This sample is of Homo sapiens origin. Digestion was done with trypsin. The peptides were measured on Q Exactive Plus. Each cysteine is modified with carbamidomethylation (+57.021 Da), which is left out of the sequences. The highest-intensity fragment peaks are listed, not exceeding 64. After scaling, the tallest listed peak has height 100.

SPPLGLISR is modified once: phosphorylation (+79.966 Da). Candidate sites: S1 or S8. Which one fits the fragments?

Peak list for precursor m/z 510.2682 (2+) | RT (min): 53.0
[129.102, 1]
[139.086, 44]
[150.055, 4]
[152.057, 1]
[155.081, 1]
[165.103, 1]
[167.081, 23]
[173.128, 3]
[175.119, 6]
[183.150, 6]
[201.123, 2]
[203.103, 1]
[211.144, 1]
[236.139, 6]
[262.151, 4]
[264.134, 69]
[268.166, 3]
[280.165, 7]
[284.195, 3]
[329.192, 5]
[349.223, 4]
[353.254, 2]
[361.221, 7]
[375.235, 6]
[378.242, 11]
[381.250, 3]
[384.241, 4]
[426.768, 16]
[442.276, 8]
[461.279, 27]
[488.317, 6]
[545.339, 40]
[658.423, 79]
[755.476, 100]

Modification site S1, peptide S(ph)PPLGLISR. It is S1, and not S8, that fits y5 at 545.339, y6 at 658.423 and y7 at 755.476.

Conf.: 99%
Identified fragments: b2-H3PO4 167.081, internal IS-CO 173.128, y1 175.119, internal PL-CO 183.150, internal IS 201.123, internal PL 211.144, y2 262.151, b3-H3PO4 264.134, internal PLG 268.166, internal LGL 284.195, y3 375.235, y7²⁺ 378.242, internal PLGL 381.250, y8²⁺ 426.768, precursor-H3PO4²⁺ 461.279, y4 488.317, y5 545.339, y6 658.423, y7 755.476